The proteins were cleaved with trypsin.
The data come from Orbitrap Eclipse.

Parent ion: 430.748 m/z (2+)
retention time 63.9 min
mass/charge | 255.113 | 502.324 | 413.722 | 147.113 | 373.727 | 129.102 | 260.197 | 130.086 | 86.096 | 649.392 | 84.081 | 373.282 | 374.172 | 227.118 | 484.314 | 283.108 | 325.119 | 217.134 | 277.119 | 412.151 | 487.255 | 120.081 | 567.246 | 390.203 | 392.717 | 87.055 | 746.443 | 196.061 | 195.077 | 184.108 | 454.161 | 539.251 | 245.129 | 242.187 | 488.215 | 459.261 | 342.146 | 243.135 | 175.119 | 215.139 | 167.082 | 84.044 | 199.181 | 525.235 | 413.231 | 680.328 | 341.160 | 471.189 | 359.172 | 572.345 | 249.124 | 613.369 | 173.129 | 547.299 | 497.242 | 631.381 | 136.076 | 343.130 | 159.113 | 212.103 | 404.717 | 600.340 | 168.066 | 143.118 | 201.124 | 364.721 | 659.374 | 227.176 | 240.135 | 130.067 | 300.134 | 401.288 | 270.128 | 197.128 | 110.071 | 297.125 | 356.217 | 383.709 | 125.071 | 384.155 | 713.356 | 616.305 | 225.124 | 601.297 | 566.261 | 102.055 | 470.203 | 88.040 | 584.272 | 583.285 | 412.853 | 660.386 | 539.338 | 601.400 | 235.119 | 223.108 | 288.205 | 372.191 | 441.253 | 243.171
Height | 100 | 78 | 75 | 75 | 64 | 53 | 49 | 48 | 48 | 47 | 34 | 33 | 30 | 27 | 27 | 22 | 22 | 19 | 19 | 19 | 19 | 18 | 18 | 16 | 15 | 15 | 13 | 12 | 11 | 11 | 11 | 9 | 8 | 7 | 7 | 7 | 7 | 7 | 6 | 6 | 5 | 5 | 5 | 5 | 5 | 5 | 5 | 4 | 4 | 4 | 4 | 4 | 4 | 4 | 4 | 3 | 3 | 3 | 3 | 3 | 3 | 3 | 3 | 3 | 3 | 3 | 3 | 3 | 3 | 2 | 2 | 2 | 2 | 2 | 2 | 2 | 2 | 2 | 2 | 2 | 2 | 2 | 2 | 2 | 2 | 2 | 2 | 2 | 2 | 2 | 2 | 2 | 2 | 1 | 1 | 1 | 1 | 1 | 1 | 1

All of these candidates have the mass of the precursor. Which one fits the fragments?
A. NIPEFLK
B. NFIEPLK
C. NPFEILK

C, i.e. NPFEILK. The counts of b and y ions that match are 5 for A, 5 for B and 11 for C.

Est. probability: 99%
Matched peaks:
- y_1, 147.113
- y_2, 260.197
- y_3, 373.282
- y_4, 502.324
- y_5, 649.392
- y_6, 746.443
- y_6^2+, 373.727
- b_2, 212.103
- b_3, 359.172
- b_4, 488.215
- b_5, 601.297
- y_1-H2O, 129.102
- y_1-NH3, 130.086
- y_2-H2O, 242.187
- y_2-NH3, 243.171
- y_4-H2O, 484.314
- y_5-H2O, 631.381
- y_6-H2O^2+, 364.721
- b_2-NH3, 195.077
- b_3-H2O, 341.160
- b_3-NH3, 342.146
- b_4-H2O, 470.203
- b_4-NH3, 471.189
- b_5-H2O, 583.285
- b_5-NH3, 584.272
- a_1, 87.055
- a_2, 184.108
- internal IL-CO, 199.181
- internal EI-CO, 215.139
- internal PF-CO, 217.134
- internal EI-H2O, 225.124
- internal IL, 227.176
- internal EI, 243.135
- internal PF, 245.129
- internal FE-CO, 249.124
- internal FE, 277.119
- internal EIL, 356.217
- internal FEI-H2O, 372.191
- internal PFE, 374.172
- internal FEI, 390.203
- internal PFEI, 487.255
- internal PFEIL, 600.340
- imm E-H2O, 84.044
- imm K-NH3, 84.081
- imm L/I, 86.096
- imm E, 102.055
- imm F, 120.081